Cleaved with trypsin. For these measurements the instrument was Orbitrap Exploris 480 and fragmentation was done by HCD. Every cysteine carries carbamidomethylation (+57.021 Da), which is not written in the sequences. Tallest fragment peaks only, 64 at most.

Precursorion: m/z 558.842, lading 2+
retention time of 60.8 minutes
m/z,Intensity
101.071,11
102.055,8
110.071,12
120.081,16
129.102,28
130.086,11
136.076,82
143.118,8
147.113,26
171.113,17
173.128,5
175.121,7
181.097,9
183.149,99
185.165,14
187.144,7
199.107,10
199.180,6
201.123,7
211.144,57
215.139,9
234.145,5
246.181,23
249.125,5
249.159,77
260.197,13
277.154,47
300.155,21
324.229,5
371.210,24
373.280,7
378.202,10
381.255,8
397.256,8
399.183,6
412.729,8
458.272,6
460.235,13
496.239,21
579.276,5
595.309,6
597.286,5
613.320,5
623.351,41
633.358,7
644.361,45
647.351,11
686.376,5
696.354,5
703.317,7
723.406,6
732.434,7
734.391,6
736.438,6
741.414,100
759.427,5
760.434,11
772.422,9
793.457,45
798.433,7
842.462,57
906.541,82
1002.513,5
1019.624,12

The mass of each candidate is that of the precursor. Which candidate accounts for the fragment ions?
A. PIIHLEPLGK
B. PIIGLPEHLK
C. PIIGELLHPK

Pick B, PIIGLPEHLK. Matches (b and y ions) = 6 for A, 10 for B and 8 for C.

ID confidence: very high
Matched peaks: 183.149 (a2+), 906.541 (y8+), 211.144 (b2+), 793.457 (y7+), 623.351 (y5+), 129.102 (y1-H2O+), 147.113 (y1+), 260.197 (y2+), 1019.624 (y9+), 110.071 (imm H), 130.086 (y1-NH3+), 102.055 (imm E), 397.256 (y3+), 736.438 (y6+), 324.229 (b3+)